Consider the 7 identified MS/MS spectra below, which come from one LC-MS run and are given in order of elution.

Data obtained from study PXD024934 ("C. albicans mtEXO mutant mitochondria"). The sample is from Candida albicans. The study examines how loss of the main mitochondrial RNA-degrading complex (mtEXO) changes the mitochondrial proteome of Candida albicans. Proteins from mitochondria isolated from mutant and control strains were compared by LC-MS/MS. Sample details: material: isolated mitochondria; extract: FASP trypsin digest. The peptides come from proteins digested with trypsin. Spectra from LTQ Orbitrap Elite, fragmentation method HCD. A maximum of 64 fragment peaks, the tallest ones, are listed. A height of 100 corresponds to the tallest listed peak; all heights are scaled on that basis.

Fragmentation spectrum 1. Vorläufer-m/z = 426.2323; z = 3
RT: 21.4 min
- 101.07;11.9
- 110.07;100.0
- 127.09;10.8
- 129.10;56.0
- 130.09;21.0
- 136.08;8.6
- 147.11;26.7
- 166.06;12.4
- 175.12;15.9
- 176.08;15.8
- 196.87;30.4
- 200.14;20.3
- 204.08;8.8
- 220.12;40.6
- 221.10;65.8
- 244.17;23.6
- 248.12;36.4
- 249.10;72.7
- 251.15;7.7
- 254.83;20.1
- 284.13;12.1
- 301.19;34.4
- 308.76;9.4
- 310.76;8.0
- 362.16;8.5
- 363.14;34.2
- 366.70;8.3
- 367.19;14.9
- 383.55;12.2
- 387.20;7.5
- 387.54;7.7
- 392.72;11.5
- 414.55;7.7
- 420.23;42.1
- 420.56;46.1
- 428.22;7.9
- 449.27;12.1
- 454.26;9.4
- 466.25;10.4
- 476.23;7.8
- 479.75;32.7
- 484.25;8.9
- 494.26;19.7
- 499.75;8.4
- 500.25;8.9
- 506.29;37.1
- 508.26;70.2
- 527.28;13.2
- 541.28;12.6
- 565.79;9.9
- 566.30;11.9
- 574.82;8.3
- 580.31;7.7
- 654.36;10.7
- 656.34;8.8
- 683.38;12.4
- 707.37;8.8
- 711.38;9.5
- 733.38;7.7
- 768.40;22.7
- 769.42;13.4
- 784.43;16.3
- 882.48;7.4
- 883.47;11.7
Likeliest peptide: QHNLTRPEGPK (prob. 99%)
Modifications: none; Share of listed intensity explained: 63%; Cleavages seen: 9 of 10; From protein: Succinate--CoA ligase [ADP-forming] subunit alpha, mitochondrial (LSC1, Q5A8X6); Position in protein: 247-257
Ion assignments: 110.07 [imm H], 249.10 [b2-NH3], 508.26 [b9-H2O++], 129.10 [y1-H2O], 420.56 [parent-NH3+++], 420.23 [parent-H2O+++], 506.29 [y9++], 248.12 [b2-H2O], 301.19 [y3], 363.14 [b3-NH3], 479.75 [b8-H2O++], 147.11 [y1], 244.17 [y2], 130.09 [y1-NH3], 784.43 [y7], 367.19 [b6-NH3++], 527.28 [y5], 683.38 [y6], 383.55 [y10+++], 284.13 [internal PEG], 449.27 [y8++], 566.30 [y10-NH3++], 101.07 [a1], 392.72 [y7++], 565.79 [b10++], 484.25 [internal TRPE], 362.16 [b3-H2O], 366.70 [b6-H2O++], 574.82 [y10++], 476.23 [b4-NH3], 733.38 [b6-NH3]

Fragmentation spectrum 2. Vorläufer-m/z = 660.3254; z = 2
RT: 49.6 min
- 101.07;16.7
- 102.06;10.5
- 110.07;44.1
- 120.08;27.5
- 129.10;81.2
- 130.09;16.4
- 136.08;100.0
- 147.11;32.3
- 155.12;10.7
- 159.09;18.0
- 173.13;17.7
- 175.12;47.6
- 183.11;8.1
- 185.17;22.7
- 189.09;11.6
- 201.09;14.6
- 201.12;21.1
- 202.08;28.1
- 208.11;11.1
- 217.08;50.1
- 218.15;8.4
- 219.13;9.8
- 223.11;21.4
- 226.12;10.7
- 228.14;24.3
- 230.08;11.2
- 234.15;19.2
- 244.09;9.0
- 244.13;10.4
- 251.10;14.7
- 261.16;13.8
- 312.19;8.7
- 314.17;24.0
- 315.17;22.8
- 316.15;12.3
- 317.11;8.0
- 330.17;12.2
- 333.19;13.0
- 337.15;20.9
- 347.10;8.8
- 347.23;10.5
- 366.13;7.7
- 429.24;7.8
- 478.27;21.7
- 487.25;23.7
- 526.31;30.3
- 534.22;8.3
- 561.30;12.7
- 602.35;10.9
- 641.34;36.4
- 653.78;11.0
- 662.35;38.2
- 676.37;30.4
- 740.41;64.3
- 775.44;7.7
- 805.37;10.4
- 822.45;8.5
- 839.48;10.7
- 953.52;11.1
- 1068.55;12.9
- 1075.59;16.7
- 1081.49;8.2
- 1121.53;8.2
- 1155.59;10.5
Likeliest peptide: YSDNVVDTLHR with an M+1 precursor (prob. 99%)
Modifications: none; Share of listed intensity explained: 37%; Cleavages seen: 8 of 10; From protein: Chitin synthase 3 (CHS3, P30573); Position in protein: 945-955
Ion assignments: 136.08 [imm Y], 740.41 [y6], 175.12 [y1], 110.07 [imm H], 641.34 [y5], 526.31 [y4], 314.17 [internal VVD], 223.11 [a2], 251.10 [b2], 1068.55 [y9], 316.15 [internal VDT], 330.17 [internal DTL], 953.52 [y8], 839.48 [y7], 1155.59 [y10], 822.45 [y7-NH3], 317.11 [internal SDN], 429.24 [internal VDTL], 366.13 [b3]

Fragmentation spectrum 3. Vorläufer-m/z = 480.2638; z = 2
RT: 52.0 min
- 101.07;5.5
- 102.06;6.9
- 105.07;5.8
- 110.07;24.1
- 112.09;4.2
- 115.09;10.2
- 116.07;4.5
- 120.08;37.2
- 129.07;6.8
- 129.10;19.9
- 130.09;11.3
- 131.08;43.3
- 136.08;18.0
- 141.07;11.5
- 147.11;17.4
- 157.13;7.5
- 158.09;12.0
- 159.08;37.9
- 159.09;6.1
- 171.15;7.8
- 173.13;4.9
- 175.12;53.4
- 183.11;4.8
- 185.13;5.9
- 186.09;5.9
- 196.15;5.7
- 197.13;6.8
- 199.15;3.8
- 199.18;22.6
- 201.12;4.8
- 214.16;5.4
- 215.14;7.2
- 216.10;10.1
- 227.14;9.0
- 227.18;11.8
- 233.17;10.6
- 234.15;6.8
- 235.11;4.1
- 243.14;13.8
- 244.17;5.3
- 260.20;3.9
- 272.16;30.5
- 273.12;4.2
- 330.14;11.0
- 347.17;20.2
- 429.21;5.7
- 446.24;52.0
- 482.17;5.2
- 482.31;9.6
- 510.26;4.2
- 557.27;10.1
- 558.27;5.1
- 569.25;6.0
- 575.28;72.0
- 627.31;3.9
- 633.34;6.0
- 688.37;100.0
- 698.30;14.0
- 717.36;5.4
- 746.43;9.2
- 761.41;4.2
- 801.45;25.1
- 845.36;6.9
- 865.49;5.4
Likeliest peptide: SAILEVGDR (prob. 99%)
Modifications: none; Share of listed intensity explained: 62%; Cleavages seen: 6 of 8; Specificity: one end was not made by the enzyme
Ion assignments: 688.37 [y6], 575.28 [y5], 175.12 [y1], 446.24 [y4], 131.08 [a2], 159.08 [b2], 272.16 [b3], 801.45 [y7], 199.18 [internal IL-CO], 347.17 [y3], 243.14 [internal LE], 158.09 [y1-NH3], 227.18 [internal IL], 141.07 [b2-H2O], 330.14 [y3-NH3], 557.27 [y5-H2O], 157.13 [internal AI-CO], 215.14 [internal LE-CO], 102.06 [imm E], 185.13 [internal AI], 429.21 [y4-NH3], 244.17 [a3], 273.12 [y2-NH3], 112.09 [imm R-NH3]

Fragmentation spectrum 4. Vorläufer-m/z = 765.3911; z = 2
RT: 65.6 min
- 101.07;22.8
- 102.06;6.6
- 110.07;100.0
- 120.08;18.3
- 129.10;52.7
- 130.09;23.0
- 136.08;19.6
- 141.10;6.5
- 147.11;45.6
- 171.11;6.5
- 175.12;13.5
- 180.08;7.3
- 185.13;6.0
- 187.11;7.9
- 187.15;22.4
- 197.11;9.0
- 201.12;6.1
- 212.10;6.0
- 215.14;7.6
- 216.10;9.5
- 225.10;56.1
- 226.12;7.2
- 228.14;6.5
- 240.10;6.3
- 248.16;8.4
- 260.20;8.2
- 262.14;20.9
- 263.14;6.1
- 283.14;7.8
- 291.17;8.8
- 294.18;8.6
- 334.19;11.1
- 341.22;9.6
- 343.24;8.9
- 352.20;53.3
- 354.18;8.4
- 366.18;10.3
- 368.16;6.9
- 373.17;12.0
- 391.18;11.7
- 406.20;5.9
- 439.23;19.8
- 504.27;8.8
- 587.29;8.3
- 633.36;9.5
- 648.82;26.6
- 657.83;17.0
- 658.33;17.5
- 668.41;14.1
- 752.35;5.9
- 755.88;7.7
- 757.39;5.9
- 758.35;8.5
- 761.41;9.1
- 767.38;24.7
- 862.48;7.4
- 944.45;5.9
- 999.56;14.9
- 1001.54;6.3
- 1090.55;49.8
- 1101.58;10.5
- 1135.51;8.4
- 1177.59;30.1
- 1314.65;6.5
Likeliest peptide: TIHSPTMSGLIEDK with an M+1 precursor (prob. 99%)
Modifications: none; Share of listed intensity explained: 64%; Cleavages seen: 8 of 13; From protein: Mg(2+) transporter (MNR2, Q59UQ3); Position in protein: 298-311
Ion assignments: 110.07 [imm H], 225.10 [internal HS], 352.20 [b3], 129.10 [y1-H2O], 1090.55 [y10], 147.11 [y1], 1177.59 [y11], 648.82 [y12-H2O++], 130.09 [y1-NH3], 187.15 [a2], 262.14 [y2], 439.23 [b4], 658.33 [y12++ isotope], 657.83 [y12++], 373.17 [y3-H2O], 391.18 [y3], 334.19 [b3-H2O], 761.41 [y7], 197.11 [internal HS-CO], 504.27 [y4], 587.29 [internal PTMSGL], 755.88 [parent-H2O++], 215.14 [b2], 102.06 [imm E], 1314.65 [y12], 171.11 [internal GL]

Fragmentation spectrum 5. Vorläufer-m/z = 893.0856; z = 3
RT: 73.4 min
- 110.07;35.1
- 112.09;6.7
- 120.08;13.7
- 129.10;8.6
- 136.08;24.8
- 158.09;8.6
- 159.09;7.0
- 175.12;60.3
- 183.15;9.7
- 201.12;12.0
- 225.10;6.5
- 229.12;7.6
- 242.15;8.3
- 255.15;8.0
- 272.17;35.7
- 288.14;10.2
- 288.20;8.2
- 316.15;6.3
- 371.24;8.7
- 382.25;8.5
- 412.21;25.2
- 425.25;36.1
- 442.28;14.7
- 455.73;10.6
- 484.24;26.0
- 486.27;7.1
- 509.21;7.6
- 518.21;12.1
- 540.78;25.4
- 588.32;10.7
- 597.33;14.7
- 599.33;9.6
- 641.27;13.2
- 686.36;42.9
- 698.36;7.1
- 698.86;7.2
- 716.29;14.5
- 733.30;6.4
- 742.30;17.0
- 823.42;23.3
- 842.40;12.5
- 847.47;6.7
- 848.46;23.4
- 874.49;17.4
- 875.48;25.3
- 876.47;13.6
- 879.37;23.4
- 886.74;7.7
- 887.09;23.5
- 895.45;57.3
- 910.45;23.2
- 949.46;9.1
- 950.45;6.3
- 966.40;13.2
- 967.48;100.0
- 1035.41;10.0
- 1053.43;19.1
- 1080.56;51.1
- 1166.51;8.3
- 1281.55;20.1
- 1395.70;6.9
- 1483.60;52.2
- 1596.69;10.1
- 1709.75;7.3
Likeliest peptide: NSDRNEYSSLDSDILGSHSNNVPR with an M+1 precursor (prob. 99%)
Modifications: none; Share of listed intensity explained: 75%; Cleavages seen: 16 of 23; From protein: B30.2/SPRY domain-containing protein (CAALFM_C703890CA, A0A1D8PRG7); Position in protein: 34-57
Ion assignments: 967.48 [y9], 175.12 [y1], 1483.60 [b13], 1080.56 [y10], 686.36 [y6], 272.17 [y2], 110.07 [imm H], 484.24 [y9++], 540.78 [y10++], 412.21 [y7++], 136.08 [imm Y], 887.09 [parent-NH3+++], 879.37 [b7], 823.42 [y7], 910.45 [y8], 1281.55 [b11], 1053.43 [b9], 742.30 [b13++], 597.33 [y11++], 716.29 [b6], 641.27 [b11++], 966.40 [b8], 518.21 [b9-H2O++], 201.12 [internal SL], 588.32 [y11-H2O++], 455.73 [y8++], 1596.69 [b14], 1035.41 [b9-H2O], 599.33 [y5], 949.46 [y9-H2O], 371.24 [y3], 158.09 [y1-NH3], 1166.51 [b10], 255.15 [y2-NH3], 886.74 [parent-H2O+++], 229.12 [internal LD], 1709.75 [b15], 698.86 [y13++ isotope], 698.36 [y13++], 1395.70 [y13], 112.09 [imm R-NH3], 225.10 [internal SH], 733.30 [b13-H2O++], 950.45 [y9-NH3], 316.15 [internal SLD]

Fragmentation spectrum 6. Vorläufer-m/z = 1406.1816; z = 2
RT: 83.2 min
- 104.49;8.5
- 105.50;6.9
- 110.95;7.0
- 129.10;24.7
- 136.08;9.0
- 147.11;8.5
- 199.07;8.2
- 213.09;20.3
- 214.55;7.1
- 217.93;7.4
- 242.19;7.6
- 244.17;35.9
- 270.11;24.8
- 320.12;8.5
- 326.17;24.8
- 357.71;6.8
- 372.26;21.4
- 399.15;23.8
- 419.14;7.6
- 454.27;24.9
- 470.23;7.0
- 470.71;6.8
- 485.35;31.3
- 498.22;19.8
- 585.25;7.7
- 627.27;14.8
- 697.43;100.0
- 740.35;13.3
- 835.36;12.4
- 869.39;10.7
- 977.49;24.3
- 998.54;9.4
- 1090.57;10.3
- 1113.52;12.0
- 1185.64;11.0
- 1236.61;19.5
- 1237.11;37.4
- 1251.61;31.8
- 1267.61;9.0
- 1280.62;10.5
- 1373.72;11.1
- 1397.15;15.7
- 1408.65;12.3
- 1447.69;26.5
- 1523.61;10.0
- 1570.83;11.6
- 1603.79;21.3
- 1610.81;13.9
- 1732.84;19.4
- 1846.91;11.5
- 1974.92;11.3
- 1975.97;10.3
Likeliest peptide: SYSPGDEVELETESTSSNTVPDIKPK with an M+2 precursor (prob. 90%)
Modifications: none; Share of listed intensity explained: 59%; Cleavages seen: 12 of 25; From protein: Protein kinase (ABC1, A0A1D8PCI9); Position in protein: 94-119
Ion assignments: 697.43 [y6], 1237.11 [y23++ isotope], 244.17 [y2], 485.35 [y4], 454.27 [internal PDIK], 270.11 [internal PGD], 326.17 [internal PDI], 129.10 [y1-H2O], 399.15 [internal PGDE], 372.26 [y3], 1603.79 [y15], 498.22 [internal PGDEV], 1236.61 [y23++], 1732.84 [y16], 627.27 [internal PGDEVE], 835.36 [b8], 1373.72 [y13], 1185.64 [y11], 1523.61 [b14], 136.08 [imm Y], 147.11 [y1], 320.12 [b3-H2O]

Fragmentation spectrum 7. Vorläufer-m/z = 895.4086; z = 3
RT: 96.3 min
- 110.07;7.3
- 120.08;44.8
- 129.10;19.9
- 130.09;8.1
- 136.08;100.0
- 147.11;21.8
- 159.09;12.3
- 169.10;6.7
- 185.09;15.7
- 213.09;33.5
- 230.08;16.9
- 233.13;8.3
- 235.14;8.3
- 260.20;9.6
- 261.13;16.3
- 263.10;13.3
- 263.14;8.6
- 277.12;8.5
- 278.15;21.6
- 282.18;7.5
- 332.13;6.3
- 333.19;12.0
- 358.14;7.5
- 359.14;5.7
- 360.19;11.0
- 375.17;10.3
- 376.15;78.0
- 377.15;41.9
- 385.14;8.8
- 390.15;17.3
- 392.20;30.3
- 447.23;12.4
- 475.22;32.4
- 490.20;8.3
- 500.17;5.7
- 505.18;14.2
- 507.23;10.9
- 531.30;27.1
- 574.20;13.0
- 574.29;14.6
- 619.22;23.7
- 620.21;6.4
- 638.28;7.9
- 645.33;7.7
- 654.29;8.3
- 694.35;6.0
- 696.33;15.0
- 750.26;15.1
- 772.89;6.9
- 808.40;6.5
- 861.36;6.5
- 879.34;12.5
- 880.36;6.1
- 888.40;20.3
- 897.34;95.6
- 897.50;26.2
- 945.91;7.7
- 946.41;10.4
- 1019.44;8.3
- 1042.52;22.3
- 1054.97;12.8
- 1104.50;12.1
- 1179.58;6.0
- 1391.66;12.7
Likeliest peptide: DPYVVAFDGPDDPDHPHNYPTWK with an M+2 precursor (prob. 99%)
Modifications: none; Share of listed intensity explained: 61%; Cleavages seen: 15 of 22; From protein: Major facilitator superfamily multidrug transporter FLU1 (FLU1, G1UB37); Position in protein: 141-163
Ion assignments: 136.08 [imm Y], 376.15 [b3], 120.08 [imm F], 213.09 [b2], 475.22 [b4], 531.30 [y4], 1042.52 [y8], 147.11 [y1], 888.40 [y15++], 129.10 [y1-H2O], 261.13 [internal PY], 185.09 [a2], 696.33 [y11++], 574.29 [b5], 263.10 [internal FD], 1054.97 [y18++], 1391.66 [y11], 447.23 [a4], 159.09 [imm W], 1104.50 [y19++], 333.19 [y2], 360.19 [internal PYV], 946.41 [y16++ isotope], 375.17 [internal NYP], 385.14 [internal DGPD], 263.14 [internal YV], 233.13 [internal PY-CO], 1019.44 [y17++], 235.14 [internal YV-CO], 130.09 [y1-NH3], 945.91 [y16++], 645.33 [b6], 358.14 [b3-H2O], 110.07 [imm H], 808.40 [y6], 1179.58 [y9], 694.35 [y5]